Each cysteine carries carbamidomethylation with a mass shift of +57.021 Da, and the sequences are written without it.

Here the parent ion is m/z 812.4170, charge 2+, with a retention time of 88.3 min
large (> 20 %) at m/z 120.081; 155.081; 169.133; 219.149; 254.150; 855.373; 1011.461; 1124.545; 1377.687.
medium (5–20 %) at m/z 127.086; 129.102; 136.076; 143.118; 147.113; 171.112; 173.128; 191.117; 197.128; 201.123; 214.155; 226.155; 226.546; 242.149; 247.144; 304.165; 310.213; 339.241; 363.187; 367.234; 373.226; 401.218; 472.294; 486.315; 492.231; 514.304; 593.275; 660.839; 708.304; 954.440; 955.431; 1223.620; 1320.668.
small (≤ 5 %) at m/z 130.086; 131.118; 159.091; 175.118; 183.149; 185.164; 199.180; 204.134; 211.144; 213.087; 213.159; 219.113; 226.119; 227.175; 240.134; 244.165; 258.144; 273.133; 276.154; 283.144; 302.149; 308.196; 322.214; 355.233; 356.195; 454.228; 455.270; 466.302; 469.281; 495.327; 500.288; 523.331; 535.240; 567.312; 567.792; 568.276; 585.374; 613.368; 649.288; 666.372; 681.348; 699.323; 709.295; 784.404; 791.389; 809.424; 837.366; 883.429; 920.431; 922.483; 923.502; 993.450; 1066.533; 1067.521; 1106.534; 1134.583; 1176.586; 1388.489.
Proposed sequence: VFGPVLGVFDTESEK
Estimated confidence: almost certain, 99%
Could also be: none
Chemical formula: C75H114N16O24
Error: +0.2 ppm
Bonds covered: 13 of 14
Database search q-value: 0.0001
Source protein: Cysteine--tRNA ligase (cysS, H9UAR3)
Location: 397-411
Species: Fervidobacterium pennivorans
Residues the ladder does not order: V1-F2
Marked peaks: 1011.461 = y9 | 1124.545 = y10 | 120.081 = Imm-F | 855.373 = y7 | 254.150 = int GPV | 219.149 = a2 | 169.133 = int PV-CO | 155.081 = int GP | 1377.687 = y13 | 197.128 = int PV | 129.102 = y1-H2O | 593.275 = y5 | 954.440 = y8 | 363.187 = y3 | 708.304 = y6 | 247.144 = b2 | 1223.620 = y11 | 373.226 = a4 | 127.086 = int GP-CO | 147.113 = y1 | 1320.668 = y12 | 171.112 = int LG | 367.234 = int GPVL | 401.218 = b4 | 304.165 = b3 | 143.118 = int LG-CO | 310.213 = int PVL | 472.294 = a5 | 492.231 = y4 | 660.839 = y12++ | 130.086 = y1-NH3 | 993.450 = y9-H2O | 500.288 = b5 | 213.159 = int VL | 185.164 = int VL-CO | 276.154 = y2 | 585.374 = a6 | 466.302 = int PVLGV | 1106.534 = y10-H2O | 613.368 = b6 | 258.144 = y2-H2O | 302.149 = int FGP | 837.366 = y7-H2O

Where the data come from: The biological source of the sample is Fervidobacterium pennivorans DSM 9078. Sample conditions: strain: DSM 9078; genome: CP003260. Cleaved with trypsin. Spectrometer: Orbitrap Exploris 480.